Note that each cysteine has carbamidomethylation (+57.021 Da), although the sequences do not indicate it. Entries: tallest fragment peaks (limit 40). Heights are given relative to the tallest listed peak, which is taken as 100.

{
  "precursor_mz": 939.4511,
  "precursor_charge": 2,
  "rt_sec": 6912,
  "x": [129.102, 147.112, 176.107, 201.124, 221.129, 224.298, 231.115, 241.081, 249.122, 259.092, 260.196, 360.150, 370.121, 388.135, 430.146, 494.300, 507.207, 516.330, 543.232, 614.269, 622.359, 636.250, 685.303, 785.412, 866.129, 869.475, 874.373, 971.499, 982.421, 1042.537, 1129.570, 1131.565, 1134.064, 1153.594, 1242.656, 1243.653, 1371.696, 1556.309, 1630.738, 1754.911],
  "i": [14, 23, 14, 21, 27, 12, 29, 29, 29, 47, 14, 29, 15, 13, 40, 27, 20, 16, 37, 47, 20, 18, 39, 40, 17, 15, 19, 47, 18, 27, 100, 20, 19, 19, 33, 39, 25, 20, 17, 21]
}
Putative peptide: FTEEELSAWYQSFLK - 99%
Modifications: none
Elemental formula: C89H124N18O27
Calculated monoisotopic mass: 1876.8883 Da
Mass error: -0.4 ppm
Matched intensity: 62%
Protein: Recoverin (Rcvrn, P34057)
Protein positions: 23-37
Organism: Mus musculus
Neutral mass: 1876.888 Da
Peaks accounted for:
- 147.112: y1
- 260.196: y2
- 494.300: y4
- 622.359: y5
- 785.412: y6
- 971.499: y7
- 1042.537: y8
- 1129.570: y9
- 1242.656: y10
- 1371.696: y11
- 249.122: b2
- 507.207: b4
- 636.250: b5
- 129.102: y1-H2O
- 231.115: b2-H2O
- 360.150: b3-H2O
- 221.129: a2
- 201.124: int(LS)
- 241.081: int(EE-H2O)
- 259.092: int(EE)
- 388.135: int(EEE)
- 1243.653: y10 isotope

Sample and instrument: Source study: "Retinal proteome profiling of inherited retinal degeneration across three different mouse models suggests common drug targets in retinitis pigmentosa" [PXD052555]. This sample is of Mus musculus origin. The protease here was trypsin. Note that the data were acquired on Q Exactive with HCD fragmentation.